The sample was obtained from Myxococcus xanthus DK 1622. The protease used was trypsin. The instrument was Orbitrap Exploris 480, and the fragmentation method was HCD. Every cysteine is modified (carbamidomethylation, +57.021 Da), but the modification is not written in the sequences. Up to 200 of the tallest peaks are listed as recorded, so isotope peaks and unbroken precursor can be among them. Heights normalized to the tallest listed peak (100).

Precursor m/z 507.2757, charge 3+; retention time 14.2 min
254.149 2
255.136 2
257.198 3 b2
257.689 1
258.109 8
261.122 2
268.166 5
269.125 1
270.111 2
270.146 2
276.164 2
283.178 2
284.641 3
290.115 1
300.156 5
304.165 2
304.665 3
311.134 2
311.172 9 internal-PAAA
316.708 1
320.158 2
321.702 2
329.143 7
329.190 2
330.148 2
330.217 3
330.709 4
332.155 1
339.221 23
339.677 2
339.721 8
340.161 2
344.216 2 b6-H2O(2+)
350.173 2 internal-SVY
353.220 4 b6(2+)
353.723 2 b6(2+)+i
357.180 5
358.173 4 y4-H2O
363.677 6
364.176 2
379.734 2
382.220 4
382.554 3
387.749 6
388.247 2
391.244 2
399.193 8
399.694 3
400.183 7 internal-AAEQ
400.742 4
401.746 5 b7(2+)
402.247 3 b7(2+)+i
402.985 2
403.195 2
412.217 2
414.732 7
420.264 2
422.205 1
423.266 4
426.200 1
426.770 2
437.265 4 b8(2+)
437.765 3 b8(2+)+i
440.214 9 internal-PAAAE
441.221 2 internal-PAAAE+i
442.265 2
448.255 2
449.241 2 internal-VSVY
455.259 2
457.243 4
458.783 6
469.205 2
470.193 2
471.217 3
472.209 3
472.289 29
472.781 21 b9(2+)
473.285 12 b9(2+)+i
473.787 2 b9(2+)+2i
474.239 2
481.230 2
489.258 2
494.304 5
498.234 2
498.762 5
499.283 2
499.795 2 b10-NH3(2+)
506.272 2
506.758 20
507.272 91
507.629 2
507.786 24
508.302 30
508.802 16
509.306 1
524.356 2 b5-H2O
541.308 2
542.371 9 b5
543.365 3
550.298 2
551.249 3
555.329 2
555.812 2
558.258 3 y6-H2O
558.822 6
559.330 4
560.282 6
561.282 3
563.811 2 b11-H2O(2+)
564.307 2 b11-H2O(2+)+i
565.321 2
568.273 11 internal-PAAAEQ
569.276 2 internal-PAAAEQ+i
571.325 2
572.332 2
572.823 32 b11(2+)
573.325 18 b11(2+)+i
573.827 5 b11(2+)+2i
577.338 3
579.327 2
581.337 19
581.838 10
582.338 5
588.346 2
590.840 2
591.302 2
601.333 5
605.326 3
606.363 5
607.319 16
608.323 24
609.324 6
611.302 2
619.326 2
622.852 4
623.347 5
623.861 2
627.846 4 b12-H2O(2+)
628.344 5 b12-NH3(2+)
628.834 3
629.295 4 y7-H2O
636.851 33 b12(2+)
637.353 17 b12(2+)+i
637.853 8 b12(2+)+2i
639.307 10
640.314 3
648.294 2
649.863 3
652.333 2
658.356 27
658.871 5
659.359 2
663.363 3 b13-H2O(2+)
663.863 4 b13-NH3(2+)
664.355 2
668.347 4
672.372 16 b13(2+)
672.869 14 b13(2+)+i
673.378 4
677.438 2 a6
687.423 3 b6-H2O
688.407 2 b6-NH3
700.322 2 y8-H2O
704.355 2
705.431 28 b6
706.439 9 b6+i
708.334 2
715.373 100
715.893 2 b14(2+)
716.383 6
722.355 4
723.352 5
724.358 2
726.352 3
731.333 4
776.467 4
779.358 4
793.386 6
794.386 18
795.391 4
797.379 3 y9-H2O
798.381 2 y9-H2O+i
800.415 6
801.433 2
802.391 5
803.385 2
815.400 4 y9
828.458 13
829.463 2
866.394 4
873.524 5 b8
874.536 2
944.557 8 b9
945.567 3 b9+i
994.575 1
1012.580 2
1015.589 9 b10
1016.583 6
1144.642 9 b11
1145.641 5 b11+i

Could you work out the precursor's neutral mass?
That works out to 1518.805 Da: (m/z − 1.00728) × 3.

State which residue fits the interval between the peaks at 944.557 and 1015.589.
Observed 71.032, residue mass 71.037, matched to alanine (A).

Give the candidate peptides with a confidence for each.
KKVSVYPAAAEQASA
Reliability: 99%
Alternative assignments: -